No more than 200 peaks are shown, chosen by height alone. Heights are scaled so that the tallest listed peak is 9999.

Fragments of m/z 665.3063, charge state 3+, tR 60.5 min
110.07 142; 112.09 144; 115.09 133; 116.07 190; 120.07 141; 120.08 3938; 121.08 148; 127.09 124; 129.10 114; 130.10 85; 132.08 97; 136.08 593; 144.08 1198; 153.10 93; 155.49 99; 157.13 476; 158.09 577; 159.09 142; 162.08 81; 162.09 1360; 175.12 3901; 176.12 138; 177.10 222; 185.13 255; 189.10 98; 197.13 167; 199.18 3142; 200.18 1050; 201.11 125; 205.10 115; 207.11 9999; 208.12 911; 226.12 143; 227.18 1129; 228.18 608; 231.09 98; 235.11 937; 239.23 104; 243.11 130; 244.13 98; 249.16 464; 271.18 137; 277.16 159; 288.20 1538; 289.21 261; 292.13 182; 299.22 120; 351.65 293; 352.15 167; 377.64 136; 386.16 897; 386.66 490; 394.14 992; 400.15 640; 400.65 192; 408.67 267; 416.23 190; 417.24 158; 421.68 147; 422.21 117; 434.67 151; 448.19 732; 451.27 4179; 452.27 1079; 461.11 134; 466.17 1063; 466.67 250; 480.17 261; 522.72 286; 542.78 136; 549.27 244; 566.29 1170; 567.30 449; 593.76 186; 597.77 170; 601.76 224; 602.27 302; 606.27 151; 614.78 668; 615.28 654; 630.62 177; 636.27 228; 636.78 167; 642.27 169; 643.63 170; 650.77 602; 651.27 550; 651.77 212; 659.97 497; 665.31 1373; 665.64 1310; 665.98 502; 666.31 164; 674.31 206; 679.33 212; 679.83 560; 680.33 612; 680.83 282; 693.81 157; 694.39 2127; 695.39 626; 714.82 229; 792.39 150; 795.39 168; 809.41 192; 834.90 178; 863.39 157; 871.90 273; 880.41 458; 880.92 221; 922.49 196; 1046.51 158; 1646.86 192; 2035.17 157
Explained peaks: none made
Assignment: unidentified

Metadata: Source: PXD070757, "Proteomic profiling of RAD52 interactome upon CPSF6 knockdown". Sample source (organism): Homo sapiens. Sample details: strain: HEK293T; material: cells; genotype: control shRNA; treatment: RAD52-FLAG bait; extract: anti-FLAG immunoprecipitation. Proteolysis: trypsin. Tandem mass spectra were obtained on Q Exactive by means of HCD fragmentation.